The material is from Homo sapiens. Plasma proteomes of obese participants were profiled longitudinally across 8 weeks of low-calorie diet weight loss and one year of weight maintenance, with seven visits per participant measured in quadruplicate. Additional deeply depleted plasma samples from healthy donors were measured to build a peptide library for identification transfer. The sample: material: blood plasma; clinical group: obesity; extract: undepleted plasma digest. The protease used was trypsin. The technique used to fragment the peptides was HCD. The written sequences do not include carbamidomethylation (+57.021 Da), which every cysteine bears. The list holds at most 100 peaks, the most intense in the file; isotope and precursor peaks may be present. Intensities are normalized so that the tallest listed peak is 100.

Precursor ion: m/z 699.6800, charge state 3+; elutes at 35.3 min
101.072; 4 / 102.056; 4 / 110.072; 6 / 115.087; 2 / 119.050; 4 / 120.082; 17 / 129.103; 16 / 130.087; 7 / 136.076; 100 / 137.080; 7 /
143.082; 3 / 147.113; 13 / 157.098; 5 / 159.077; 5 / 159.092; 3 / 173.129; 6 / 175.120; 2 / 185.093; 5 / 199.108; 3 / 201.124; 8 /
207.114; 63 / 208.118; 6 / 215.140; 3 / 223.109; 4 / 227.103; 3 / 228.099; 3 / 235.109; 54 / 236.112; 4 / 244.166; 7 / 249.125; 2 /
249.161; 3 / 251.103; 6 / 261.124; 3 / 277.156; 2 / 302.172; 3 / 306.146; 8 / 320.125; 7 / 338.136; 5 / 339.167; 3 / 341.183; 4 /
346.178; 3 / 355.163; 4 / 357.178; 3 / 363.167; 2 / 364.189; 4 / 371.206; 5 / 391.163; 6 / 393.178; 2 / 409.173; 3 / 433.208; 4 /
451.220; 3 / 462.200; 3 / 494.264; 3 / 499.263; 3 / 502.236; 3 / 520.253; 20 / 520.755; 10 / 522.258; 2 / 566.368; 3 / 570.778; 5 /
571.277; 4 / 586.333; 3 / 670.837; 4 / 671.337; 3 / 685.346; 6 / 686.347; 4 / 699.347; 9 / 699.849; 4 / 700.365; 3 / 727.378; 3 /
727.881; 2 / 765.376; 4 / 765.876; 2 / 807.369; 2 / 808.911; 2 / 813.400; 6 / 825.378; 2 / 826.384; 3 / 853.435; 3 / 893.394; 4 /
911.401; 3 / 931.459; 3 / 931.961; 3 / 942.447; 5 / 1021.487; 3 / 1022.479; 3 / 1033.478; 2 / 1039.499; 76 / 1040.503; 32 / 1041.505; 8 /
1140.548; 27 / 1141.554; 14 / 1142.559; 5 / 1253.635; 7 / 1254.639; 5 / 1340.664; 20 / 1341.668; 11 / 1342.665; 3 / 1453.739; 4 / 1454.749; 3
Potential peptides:
  YAASSYLSLTPEQ(+0.98)WKSHK (prob. 0.60)
  YAASSYLSLTPEQWKSHK via the M+1 peak (prob. 0.30)
From protein: Immunoglobulin lambda constant 3 (IGLC3, P0DOY3)
Peak assignments, taking the likeliest candidate: 102.056 -> E immonium, 110.072 -> H immonium, 115.087 -> int(AA-CO), 129.103 -> y1-H2O, 130.087 -> y1-NH3, 136.076 -> Y immonium, 137.080 -> Y immonium isotope, 143.082 -> int(AA), 147.113 -> y1, 159.077 -> int(AS), 159.092 -> W immonium, 173.129 -> int(LS-CO), 199.108 -> int(TP), 201.124 -> int(LS), 207.114 -> a2, 208.118 -> a2 isotope, 215.140 -> int(LT), 223.109 -> int(SY-CO), 227.103 -> int(PE), 235.109 -> b2, 236.112 -> b2 isotope, 249.161 -> int(YL-CO), 251.103 -> int(SY), 277.156 -> int(YL), 302.172 -> int(SLT), 306.146 -> b3, 320.125 -> int(SSY-H2O), 338.136 -> int(SSY), 346.178 -> int(SYL-H2O), 364.189 -> int(SYL), 371.206 -> y3, 393.178 -> b4, 409.173 -> int(ASSY), 451.220 -> int(SSYL), 462.200 -> b5-H2O, 825.378 -> b8-H2O